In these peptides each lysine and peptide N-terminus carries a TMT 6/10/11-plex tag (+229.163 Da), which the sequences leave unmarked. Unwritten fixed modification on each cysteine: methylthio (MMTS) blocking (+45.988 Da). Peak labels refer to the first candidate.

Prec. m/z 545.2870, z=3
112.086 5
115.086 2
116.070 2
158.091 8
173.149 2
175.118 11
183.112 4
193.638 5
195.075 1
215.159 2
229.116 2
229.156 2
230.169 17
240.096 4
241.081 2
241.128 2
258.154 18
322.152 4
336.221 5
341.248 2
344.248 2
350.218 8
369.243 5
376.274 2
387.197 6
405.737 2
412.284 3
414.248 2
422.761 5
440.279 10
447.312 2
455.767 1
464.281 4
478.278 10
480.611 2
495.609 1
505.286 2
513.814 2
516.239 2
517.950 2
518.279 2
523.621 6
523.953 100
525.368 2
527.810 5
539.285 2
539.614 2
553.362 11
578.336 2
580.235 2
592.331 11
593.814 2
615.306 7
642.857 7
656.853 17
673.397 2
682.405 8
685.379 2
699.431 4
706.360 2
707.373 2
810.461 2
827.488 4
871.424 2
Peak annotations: 175.118 [y1+], 322.152 [y2+], 580.235 [y4+], 193.638 [b1++], 229.156 [b2++], 699.431 [b4+], 350.218 [b4++], 827.488 [b5+], 414.248 [b5++], 478.278 [b6++], 527.810 [b7++], 592.331 [b8++], 656.853 [b9++], 158.091 [y1-NH3+], 258.154 [y2-CH4SO+], 387.197 [y3-CH4SO+], 516.239 [y4-CH4SO+], 615.306 [y5-CH4SO+], 871.424 [y7-CH4SO+], 440.279 [b2-NH3+], 553.362 [b3-NH3+], 682.405 [b4-NH3+], 810.461 [b5-NH3+], 405.737 [b5-NH3++], 523.953 [precursor-CH4SO+++], 539.285 [precursor-H2O+++], 539.614 [precursor-NH3+++], 112.086 [R-NH3 immonium], 230.169 [whole tag]
First choice: RALEQQVEEM[Oxidation]R
Conf.: 99%
Modifications: oxidation on M10; Molecular formula: C64[13C]4H117N20[15N]O23S; Share of listed intensity explained: 76%; Bond coverage: 9 of 10; Precursor neutral mass: 1632.839 Da

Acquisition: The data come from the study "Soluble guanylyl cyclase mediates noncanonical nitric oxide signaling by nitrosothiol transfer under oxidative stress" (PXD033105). The study covers Mus musculus and Rattus norvegicus. Digestion was done with trypsin. The spectra were recorded on Q Exactive HF.